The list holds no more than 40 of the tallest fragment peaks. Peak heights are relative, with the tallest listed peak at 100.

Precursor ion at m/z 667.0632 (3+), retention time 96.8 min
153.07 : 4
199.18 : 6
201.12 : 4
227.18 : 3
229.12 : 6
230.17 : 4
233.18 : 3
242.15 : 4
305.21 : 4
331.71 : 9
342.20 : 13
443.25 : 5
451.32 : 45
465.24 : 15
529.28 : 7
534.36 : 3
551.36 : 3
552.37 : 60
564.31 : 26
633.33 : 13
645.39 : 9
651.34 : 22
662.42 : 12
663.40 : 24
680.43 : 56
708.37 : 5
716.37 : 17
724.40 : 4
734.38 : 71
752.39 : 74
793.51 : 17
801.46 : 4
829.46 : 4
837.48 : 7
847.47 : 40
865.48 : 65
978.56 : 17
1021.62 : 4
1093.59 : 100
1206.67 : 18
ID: [TMTpro]-C[Carbamidomethyl]VSTLLDLIQTK[TMTpro]
Certainty: 0.99
PTMs: a TMTpro tag on the N-terminus, carbamidomethylation on C1 and a TMTpro tag on K12 | Chemical formula: C76[13C]14H157N17[15N]4O26S | Theoretical neutral mass: 1998.1680 Da | Precursor error: -0.1 ppm | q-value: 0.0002 | Precursor neutral mass: 1998.168 Da | Order not shown by the fragments: none
Peak labels:
int. LL-CO 199.18
int. LD-CO 201.12
int. LL 227.18
int. LD 229.12
int. IQ 242.15
tag ion 305.21
y3-H2O^2 331.71
int. LLD 342.20
int. TLLD 443.25
y1 451.32
b1 465.24
y2-H2O 534.36
y2 552.37
b2 564.31
b3-H2O 633.33
b3 651.34
y3-H2O 662.42
y3-NH3 663.40
y3 680.43
a4 724.40
b4-H2O 734.38
b4 752.39
y4 793.51
a5 837.48
b5-H2O 847.47
b5 865.48
b6 978.56
y6 1021.62
b7 1093.59
b8 1206.67

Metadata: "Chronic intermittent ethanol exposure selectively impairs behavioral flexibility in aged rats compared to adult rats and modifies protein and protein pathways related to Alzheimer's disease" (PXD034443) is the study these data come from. The sample was prepared from Rattus norvegicus. Sample details: material: hippocampus; time: aged (70 weeks old at start); tmt mix: ethanol gavage and water gavage rats; fraction: 21. Enzyme: trypsin. Instrument for these spectra: Q Exactive HF.